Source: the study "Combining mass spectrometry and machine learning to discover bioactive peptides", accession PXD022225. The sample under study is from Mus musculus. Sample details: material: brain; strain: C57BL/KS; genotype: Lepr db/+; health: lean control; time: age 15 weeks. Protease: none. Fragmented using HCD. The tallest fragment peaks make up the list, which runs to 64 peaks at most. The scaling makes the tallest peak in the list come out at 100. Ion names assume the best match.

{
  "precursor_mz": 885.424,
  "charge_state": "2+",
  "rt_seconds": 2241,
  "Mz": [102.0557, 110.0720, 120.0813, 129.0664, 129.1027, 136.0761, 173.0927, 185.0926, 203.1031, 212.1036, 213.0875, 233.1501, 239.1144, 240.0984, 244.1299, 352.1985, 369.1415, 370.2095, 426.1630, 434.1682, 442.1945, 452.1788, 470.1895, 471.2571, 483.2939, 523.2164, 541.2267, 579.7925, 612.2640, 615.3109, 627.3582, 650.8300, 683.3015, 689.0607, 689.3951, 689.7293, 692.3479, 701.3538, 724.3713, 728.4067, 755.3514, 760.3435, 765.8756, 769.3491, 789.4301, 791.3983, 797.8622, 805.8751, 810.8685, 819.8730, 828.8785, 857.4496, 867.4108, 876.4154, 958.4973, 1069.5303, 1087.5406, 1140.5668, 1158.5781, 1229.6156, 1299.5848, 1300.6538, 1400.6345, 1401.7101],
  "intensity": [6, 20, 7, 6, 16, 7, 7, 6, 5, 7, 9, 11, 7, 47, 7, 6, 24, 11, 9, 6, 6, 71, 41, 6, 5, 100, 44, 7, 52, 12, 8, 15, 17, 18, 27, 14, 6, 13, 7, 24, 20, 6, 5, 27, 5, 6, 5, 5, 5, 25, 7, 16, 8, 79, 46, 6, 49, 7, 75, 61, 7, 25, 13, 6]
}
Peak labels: 233.1501 = y2+ +TL; 370.2095 = y3+ +H; 471.2571 = y4+ +T; 627.3582 = y5+ +R; 728.4067 = y6+ +T; 857.4496 = y7+ +E; 958.4973 = y8+ +T; 1087.5406 = y9+ +E; 1158.5781 = y10+ +A; 579.7925 = y10++; 1229.6156 = y11+ +A; 615.3109 = y11++; 1300.6538 = y12+ +A; 650.8300 = y12++; 1401.7101 = y13+ +T; 701.3538 = y13++; 765.8756 = y14++ +E; 240.0984 = b2+ +[-17.0265]-QQ; 369.1415 = b3+ +E; 470.1895 = b4+ +T; 541.2267 = b5+ +A; 612.2640 = b6+ +A; 683.3015 = b7+ +A; 1299.5848 = b12+; 1400.6345 = b13+ +T; 769.3491 = b14++ +H; 819.8730 = b15++ +T; 352.1985 = y3-H2O+; 1069.5303 = y9-H2O+; 1140.5668 = y10-H2O+; 692.3479 = y13-H2O++; 452.1788 = b4-H2O+; 523.2164 = b5-H2O+; 760.3435 = b14-H2O++; 810.8685 = b15-H2O++; 212.1036 = a2+; 442.1945 = a4+; 876.4154 = parent-H2O++; 173.0927 = internal TA; 239.1144 = internal TH; 244.1299 = internal TAA; 102.0557 = immonium E; 110.0720 = immonium H
First choice: [-17.0265]-QQETAAAETETRTHTL
Est. probability: 0.99
Close rivals: none close
Chemical formula: C72H116N22O30; Calculated mass: 1768.8228 Da; Intensity explained: 84%; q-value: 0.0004; Measured neutral mass: 1768.833 Da; Residues the ladder does not order: Q1-Q2